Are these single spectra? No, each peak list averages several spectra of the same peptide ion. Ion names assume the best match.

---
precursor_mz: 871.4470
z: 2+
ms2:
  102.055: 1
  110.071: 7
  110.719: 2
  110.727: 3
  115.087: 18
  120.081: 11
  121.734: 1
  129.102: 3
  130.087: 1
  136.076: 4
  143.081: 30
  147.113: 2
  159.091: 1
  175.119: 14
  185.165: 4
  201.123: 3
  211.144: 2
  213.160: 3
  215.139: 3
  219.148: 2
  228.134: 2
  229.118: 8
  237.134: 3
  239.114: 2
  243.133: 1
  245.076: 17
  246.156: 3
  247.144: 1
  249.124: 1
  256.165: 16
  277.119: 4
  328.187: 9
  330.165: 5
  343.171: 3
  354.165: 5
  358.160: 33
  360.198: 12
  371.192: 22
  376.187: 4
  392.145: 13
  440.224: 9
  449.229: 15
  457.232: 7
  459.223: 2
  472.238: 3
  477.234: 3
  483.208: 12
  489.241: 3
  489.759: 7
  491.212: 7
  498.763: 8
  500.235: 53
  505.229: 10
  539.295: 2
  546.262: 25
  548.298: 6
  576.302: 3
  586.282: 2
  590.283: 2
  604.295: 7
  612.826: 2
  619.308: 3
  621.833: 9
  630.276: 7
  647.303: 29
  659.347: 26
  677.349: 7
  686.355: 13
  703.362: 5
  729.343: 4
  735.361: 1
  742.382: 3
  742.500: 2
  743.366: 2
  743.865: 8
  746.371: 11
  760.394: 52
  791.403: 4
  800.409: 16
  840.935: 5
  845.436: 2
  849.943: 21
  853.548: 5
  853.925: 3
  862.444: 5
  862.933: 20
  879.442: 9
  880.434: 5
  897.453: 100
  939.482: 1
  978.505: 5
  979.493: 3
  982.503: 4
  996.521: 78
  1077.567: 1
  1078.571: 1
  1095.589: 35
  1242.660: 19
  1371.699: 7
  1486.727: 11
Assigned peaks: 102.055 (imm E) | 110.071 (imm H) | 115.087 (a1+) | 120.081 (imm F) | 143.081 (b1+) | 175.119 (y1+) | 201.123 (internal LD-CO) | 215.139 (internal TL) | 219.148 (internal FV-CO) | 229.118 (internal LD) | 237.134 (internal VH) | 239.114 (internal HT) | 245.076 (internal DE) | 246.156 (y2+) | 247.144 (internal FV) | 249.124 (internal EF-CO) | 256.165 (b2+) | 277.119 (internal EF) | 343.171 (y3-NH3+) | 358.160 (internal LDE) | 360.198 (y3+) | 371.192 (b3+) | 376.187 (internal EFV) | 392.145 (internal DEF) | 440.224 (y8-H2O++) | 449.229 (y8++) | 472.238 (a4+) | 489.241 (y4+) | 489.759 (y9-H2O++) | 491.212 (internal DEFV) | 498.763 (y9++) | 500.235 (b4+) | 505.229 (internal LDEF) | 539.295 (y10-H2O++) | 546.262 (y5+) | 548.298 (y10++) | 612.826 (y11-H2O++) | 619.308 (a5+) | 621.833 (y11++) | 647.303 (b5+) | 659.347 (y6+) | 677.349 (y12-H2O++) | 686.355 (y12++) | 742.382 (y7-H2O+) | 743.366 (y7-NH3+) | 743.865 (y13++) | 746.371 (b6+) | 760.394 (y7+) | 791.403 (y14-H2O++) | 800.409 (y14++) | 845.436 (b7+) | 862.444 (precursor-H2O++) | 862.933 (precursor-NH3++) | 879.442 (y8-H2O+) | 880.434 (y8-NH3+) | 897.453 (y8+) | 978.505 (y9-H2O+) | 979.493 (y9-NH3+) | 982.503 (b8+) | 996.521 (y9+) | 1078.571 (y10-NH3+) | 1095.589 (y10+) | 1242.660 (y11+) | 1371.699 (y12+) | 1486.727 (y13+)
Assignment: [Carbamyl]-VLDEFVVHTLGENAR (0.99)
PTMs: carbamylation on the N-terminus
Molecular formula: C76H120N22O25
Cleavages seen: 14 of 14
Source protein: Pyrimidine/purine nucleotide 5'-monophosphate nucleosidase (ppnN, P0ADR8)
Protein positions: 298-312
Organism: Escherichia coli

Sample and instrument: Derived from Escherichia coli. Peptides were fragmented with HCD.